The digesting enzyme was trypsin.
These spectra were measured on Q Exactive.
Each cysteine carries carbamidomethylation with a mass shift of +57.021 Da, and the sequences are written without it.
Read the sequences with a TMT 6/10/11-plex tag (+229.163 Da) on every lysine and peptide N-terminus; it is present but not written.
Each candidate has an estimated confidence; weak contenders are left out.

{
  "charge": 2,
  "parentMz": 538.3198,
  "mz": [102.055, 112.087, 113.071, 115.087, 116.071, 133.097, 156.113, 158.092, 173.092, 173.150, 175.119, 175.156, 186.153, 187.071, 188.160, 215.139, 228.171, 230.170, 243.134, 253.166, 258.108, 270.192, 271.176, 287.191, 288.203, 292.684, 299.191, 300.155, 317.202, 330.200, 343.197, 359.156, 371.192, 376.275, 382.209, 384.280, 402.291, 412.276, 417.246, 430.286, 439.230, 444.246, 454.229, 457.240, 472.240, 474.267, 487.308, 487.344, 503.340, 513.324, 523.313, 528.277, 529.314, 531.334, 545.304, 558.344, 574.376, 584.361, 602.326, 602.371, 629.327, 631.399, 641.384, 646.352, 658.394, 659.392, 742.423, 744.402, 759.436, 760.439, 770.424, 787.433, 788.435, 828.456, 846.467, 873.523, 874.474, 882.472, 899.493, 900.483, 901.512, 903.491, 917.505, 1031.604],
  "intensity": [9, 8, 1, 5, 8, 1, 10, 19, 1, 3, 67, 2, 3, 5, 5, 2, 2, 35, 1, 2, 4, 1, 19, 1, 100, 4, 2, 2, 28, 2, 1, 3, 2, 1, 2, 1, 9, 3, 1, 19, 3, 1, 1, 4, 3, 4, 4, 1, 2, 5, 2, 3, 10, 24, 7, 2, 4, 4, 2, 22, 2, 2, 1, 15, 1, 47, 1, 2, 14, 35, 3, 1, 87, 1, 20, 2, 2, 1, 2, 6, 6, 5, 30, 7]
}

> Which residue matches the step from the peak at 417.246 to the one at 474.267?
Here the gap is 57.021, a match for glycine (G) with its residue mass of 57.021.

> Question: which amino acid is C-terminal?
R = arginine.

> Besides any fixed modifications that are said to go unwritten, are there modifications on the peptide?
No, there is none to report.

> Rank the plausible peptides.
1. SITAGELR	0.99

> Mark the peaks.
y1	175.119
y2	288.203
y3	417.246
y4	474.267
y5	545.304
y6	646.352
y7	759.436
b1	317.202
b2	430.286
b3	531.334
b4	602.371
b5	659.392
b6	788.435
b7	901.512
y1-NH3	158.092
y2-H2O	270.192
y2-NH3	271.176
y4-NH3	457.240
y5-NH3	528.277
y6-NH3	629.327
b2-H2O	412.276
b3-H2O	513.324
b4-H2O	584.361
b5-H2O	641.384
b6-H2O	770.424
a2	402.291
a3	503.340
a4	574.376
a5	631.399
a6	760.439
a7	873.523
precursor-H2O++	529.314
internal TA	173.092
internal GE	187.071
internal IT	215.139
internal EL	243.134
internal AGE	258.108
internal GEL	300.155
internal ITAG	343.197
internal TAGE	359.156
internal AGEL	371.192
imm. E	102.055
imm. R-NH3	112.087
cleaved tag	230.170

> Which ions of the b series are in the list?
b1, b2, b3, b4, b5, b6 and b7.

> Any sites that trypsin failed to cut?
No site was missed.

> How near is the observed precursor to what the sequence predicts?
We calculate m/z 538.3191, so the error is +1.3 ppm.